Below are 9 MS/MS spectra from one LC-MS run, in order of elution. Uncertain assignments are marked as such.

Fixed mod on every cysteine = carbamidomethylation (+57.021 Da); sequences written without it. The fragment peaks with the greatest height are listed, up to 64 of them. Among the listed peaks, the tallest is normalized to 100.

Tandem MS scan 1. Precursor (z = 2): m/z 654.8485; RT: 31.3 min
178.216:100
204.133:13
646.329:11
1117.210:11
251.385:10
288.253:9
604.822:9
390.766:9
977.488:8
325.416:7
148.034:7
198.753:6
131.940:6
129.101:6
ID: KGK(gg)DSLYAQGK, 40%; else K(gg)GKDSLYAQGK, 15%
The peaks do not settle the modification site.
Matched peaks, taking the likeliest candidate:
204.133: y2+
977.488: b8+
129.101: y1-H2O+
646.329: p-NH3++

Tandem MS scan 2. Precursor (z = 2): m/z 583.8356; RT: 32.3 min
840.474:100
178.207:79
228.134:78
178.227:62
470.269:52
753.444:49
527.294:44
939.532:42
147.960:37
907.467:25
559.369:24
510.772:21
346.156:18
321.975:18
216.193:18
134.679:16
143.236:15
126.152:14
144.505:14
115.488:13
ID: LNVSHNK(gg)LK, 70%; else LNVSHNKLK(gg), 30%
The peaks do not settle the modification site.
Matched peaks, taking the likeliest candidate:
753.444: y5+
840.474: y6+
939.532: y7+
470.269: y7++
527.294: y8++
228.134: b2+
907.467: b7+

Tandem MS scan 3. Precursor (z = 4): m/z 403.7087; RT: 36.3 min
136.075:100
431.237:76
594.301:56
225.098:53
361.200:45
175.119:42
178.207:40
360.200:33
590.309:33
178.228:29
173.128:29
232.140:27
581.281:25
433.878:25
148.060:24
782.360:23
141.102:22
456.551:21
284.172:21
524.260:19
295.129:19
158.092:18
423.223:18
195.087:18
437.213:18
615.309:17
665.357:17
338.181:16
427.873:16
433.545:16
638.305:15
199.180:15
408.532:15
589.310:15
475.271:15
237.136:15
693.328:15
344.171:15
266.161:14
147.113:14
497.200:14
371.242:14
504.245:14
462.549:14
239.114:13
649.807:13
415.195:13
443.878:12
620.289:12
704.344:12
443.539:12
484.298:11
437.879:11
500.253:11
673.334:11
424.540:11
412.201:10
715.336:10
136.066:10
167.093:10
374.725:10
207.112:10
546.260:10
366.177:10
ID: ILSHTEEHK(gg)KFE, 80%; else ILSHTEEHKK(gg)FE, 10%
The peaks do not settle the modification site.
Matched peaks, taking the likeliest candidate:
148.060: y1+
295.129: y2+
423.223: y3+
665.357: y4+
581.281: y8++
649.807: y9++
433.545: y9+++
693.328: y10++
462.549: y10+++
500.253: y11+++
199.180: a2+
433.878: y9+++ isotope

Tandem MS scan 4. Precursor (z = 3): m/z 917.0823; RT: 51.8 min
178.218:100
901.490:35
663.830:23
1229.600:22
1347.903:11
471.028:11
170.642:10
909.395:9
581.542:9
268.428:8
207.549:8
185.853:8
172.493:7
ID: (ac)-AM(ox)NYNAKDEVDGGPPCAPGGTAK(gg)TR, 60%
Matched peaks:
901.490: y8+
1229.600: y11+
663.830: y12++

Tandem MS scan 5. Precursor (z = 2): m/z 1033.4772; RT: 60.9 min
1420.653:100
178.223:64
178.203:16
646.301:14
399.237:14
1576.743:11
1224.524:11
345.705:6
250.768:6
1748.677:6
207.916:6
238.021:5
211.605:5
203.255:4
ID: SCK(gg)GVPVSEAECTAMGLR, 60%
Matched peaks:
1224.524: y11+
1420.653: y13+
1576.743: y15+
646.301: b5+
399.237: int K(gg)GV

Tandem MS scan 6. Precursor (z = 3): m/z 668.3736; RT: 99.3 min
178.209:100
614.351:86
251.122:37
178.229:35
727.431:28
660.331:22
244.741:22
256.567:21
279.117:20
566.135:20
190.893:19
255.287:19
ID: MFGMVLEK(gg)IIIPEIQK, 60%
Matched peaks:
614.351: y5+
727.431: y6+
279.117: b2+
251.122: a2+

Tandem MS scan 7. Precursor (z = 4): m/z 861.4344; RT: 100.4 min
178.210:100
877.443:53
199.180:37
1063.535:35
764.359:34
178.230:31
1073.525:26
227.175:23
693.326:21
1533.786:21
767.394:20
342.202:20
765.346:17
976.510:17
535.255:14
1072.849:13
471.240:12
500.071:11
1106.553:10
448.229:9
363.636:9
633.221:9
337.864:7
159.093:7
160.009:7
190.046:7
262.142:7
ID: LLDVLSGHEGPISGLCFNPMK(gg)SVLASASWDK, 90%
Matched peaks:
262.142: y2+
535.255: y4+
693.326: y6+
764.359: y7+
877.443: y8+
976.510: y9+
1063.535: y10+
1533.786: y13+
767.394: y13++
1072.849: y29+++
227.175: b2+
342.202: b3+
199.180: a2+
471.240: int PMK(gg)
159.093: imm W

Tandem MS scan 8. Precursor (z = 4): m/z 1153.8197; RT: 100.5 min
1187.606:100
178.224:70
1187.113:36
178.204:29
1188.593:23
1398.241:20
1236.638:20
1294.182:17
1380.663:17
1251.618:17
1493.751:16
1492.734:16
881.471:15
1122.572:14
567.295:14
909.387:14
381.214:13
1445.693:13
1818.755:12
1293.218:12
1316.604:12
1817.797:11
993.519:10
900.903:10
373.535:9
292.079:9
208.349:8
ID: LTEVQDDKEEEEEENPLLVPLEEK(gg)AVLQEEQANLWFSK, 90%
Matched peaks:
381.214: y3+
567.295: y4+
993.519: y8+
1122.572: y9+
1251.618: y10+
1492.734: y12+
1187.113: y19++
1236.638: y20++
1398.241: y23++
1316.604: b11+
909.387: b15++

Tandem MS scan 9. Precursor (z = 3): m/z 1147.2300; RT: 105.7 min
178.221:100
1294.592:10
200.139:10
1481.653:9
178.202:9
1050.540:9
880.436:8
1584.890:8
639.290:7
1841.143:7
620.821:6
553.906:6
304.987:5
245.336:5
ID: NITQTLMDTLK(gg)SQELESVDEGLLQFCANK, 60%
Matched peaks:
639.290: y5+
880.436: y7+
1050.540: y9+
1294.592: y11+
200.139: a2+

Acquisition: The sample under study is from Homo sapiens. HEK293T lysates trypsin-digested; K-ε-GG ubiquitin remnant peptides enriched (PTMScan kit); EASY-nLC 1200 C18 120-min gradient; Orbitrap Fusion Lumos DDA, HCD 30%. Recorded for this sample: strain: HEK293T; material: cells; genotype: mysterin RING finger mutant (H4014N) overexpression; extract: K-ε-GG ubiquitin remnant peptide enrichment. The peptides come from proteins digested with trypsin. Which instrument and fragmentation? Orbitrap Fusion Lumos and HCD.